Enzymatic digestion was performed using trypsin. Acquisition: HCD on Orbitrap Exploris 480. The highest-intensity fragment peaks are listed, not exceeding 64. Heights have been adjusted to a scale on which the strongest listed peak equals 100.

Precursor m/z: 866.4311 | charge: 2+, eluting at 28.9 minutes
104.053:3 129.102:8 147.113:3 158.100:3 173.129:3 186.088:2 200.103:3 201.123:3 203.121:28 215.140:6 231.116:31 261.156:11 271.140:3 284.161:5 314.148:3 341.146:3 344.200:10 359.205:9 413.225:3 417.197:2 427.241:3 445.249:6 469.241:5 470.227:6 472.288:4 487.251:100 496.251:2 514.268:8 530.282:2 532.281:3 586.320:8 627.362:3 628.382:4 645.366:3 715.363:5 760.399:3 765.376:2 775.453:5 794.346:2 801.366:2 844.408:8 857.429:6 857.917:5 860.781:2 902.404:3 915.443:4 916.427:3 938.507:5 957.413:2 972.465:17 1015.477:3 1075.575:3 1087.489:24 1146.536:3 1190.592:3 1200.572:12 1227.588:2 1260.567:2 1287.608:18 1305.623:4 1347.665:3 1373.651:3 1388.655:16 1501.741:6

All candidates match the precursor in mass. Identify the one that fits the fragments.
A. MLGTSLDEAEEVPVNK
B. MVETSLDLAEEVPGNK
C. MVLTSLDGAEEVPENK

It is C, MVLTSLDGAEEVPENK. Match counts for b and y ions: 2 for A, 4 for B and 20 for C.

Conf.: almost certain
Identified fragments:
- 104.053: immonium M
- 129.102: y1-H2O
- 147.113: y1
- 173.129: SL-CO internal
- 201.123: SL internal
- 203.121: a2
- 215.140: LT internal
- 231.116: b2
- 261.156: y2
- 341.146: PEN internal
- 344.200: b3
- 417.197: TSLD internal
- 427.241: b4-H2O
- 445.249: b4
- 469.241: y4-H2O
- 470.227: y4-NH3
- 487.251: y4
- 514.268: b5-H2O
- 532.281: b5
- 586.320: y5
- 645.366: b6
- 715.363: y6
- 760.399: b7
- 844.408: y7
- 857.429: precursor-H2O++
- 857.917: precursor-NH3++
- 915.443: y8
- 972.465: y9
- 1087.489: y10
- 1146.536: b11
- 1200.572: y11
- 1227.588: b12-H2O
- 1287.608: y12
- 1388.655: y13
- 1501.741: y14